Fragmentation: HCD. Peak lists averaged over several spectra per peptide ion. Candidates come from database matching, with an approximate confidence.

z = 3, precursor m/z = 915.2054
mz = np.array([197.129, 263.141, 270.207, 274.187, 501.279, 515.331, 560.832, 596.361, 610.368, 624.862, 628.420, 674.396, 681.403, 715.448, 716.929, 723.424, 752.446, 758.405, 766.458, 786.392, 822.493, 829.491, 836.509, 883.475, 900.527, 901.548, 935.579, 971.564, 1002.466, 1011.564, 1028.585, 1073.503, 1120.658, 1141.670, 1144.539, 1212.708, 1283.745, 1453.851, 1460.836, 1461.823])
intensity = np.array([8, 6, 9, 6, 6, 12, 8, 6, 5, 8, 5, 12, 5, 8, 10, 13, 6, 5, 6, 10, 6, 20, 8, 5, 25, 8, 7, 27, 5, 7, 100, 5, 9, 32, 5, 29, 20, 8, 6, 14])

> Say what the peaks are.
y2 +VR 274.187
y5 +GAI 515.331
y6 +L 628.420
y7 +S 715.448
y8 +N 829.491
y9 +A 900.527
y10 +A 971.564
y11 +G 1028.585
y12 +I 1141.670
y13 +A 1212.708
y14 +A 1283.745
y16 +GL 1453.851
b2 +VP 197.129
b7 723.424
b8 +V 822.493
b9 +I 935.579
b12 +GAG 1120.658
b12^2 560.832
b13^2 +V 610.368
b15^2 +AG 674.396
b17^2 +LA 766.458
y11-NH3 1011.564

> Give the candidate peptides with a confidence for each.
VPPAKVMVIGAGVAGLAAIGAANSLGAIVR (0.99)

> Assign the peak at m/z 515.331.
The signal at m/z 515.331 is annotated y5: the last 5 residues (GAIVR), charge 1+.

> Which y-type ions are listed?
y2, y5, y6, y7, y8, y9, y10, y11, y12, y13, y14 and y16.

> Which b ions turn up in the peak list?
b2, b7, b8, b9, b12, b13, b15 and b17.